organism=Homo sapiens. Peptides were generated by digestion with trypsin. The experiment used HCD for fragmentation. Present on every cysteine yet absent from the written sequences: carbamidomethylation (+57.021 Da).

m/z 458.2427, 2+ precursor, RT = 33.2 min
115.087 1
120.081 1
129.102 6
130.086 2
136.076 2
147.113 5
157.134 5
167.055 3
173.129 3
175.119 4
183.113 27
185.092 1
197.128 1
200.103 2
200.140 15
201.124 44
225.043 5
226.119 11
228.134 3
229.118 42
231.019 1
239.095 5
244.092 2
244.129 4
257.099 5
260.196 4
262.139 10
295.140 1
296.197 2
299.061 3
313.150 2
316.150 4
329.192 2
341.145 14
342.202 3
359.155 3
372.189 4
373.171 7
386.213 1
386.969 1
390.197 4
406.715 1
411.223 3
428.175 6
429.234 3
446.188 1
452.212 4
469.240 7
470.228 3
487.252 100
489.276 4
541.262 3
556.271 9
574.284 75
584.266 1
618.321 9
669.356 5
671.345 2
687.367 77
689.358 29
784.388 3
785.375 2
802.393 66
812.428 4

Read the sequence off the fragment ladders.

Neutral precursor mass: 914.471 Da, from m/z 458.2427 at charge 2+.

y ions, from the C-terminus, starting at water plus a proton (19.018):
y1 147.113: +128.095 = K
y2 262.139: +115.026 = D
y3 390.197: +128.058 = Q
y4 487.252: +97.055 = P
y5 574.284: +87.032 = S
y6 687.367: +113.083 = L/I
y7 802.393: +115.026 = D
Interval from the last y ion to the full peptide (MH+): 113.09 = L/I

b ions, from the N-terminus, starting at a proton (1.007):
b2 229.118: +228.111 = a gap that fits D + L/I, or E + V, or M + P (order open)
b3 342.202: +113.084 = L/I
b4 429.234: +87.032 = S

The peptide LDISPQDK is the match, with a theoretical mass of 914.471 Da. The steps do not tell L from I, so the letters chosen there are not shown by the ladders.

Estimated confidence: very strong, 99%
Ion assignments: 147.113 = y1, 262.139 = y2, 390.197 = y3, 487.252 = y4, 244.129 = y4^2+, 574.284 = y5, 687.367 = y6, 802.393 = y7, 229.118 = b2, 342.202 = b3, 429.234 = b4, 129.102 = y1-18, 130.086 = y1-17, 372.189 = y3-18, 373.171 = y3-17, 469.240 = y4-18, 470.228 = y4-17, 556.271 = y5-18, 669.356 = y6-18, 784.388 = y7-18, 785.375 = y7-17, 411.223 = b4-18, 201.124 = a2, 185.092 = internal-SP, 226.119 = internal-PQ, 244.092 = internal-QD, 295.140 = internal-SPQ-18, 313.150 = internal-SPQ, 316.150 = internal-DIS, 341.145 = internal-PQD, 428.175 = internal-SPQD